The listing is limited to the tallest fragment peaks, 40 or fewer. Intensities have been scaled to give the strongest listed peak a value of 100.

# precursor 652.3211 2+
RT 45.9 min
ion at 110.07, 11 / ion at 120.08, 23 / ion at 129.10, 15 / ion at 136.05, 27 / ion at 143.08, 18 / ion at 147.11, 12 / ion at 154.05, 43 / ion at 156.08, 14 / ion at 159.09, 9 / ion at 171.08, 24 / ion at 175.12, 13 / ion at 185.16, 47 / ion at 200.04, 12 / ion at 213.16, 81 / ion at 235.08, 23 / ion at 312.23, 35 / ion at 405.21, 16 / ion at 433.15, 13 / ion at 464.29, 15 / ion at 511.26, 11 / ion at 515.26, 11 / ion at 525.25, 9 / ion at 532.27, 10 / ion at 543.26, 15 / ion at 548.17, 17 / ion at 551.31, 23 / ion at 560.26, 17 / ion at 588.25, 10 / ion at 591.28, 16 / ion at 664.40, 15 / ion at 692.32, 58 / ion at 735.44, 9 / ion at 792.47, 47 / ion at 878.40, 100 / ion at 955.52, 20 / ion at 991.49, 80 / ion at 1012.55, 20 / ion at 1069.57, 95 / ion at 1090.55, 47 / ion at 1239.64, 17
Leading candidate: SM[+15.9949]GGYGALSGFLK (high)
PTMs: oxidation on M2
Calculated mass: 1302.6278 Da
Precursor error: -0.1 ppm
Matched intensity: 30%
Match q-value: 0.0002
Measured neutral mass: 1302.628 Da
Cleavage: one end was not made by the enzyme
Residues whose order the peaks leave open: S1-M2, G10-L12
Peaks accounted for: 120.08 -> Imm-F | 129.10 -> y1-H2O | 147.11 -> y1 | 235.08 -> b2 | 405.21 -> int. YGAL | 464.29 -> y4 | 551.31 -> y5 | 664.40 -> y6 | 735.44 -> y7 | 792.47 -> y8 | 955.52 -> y9 | 1012.55 -> y10 | 1069.57 -> y11

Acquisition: enzyme=trypsin.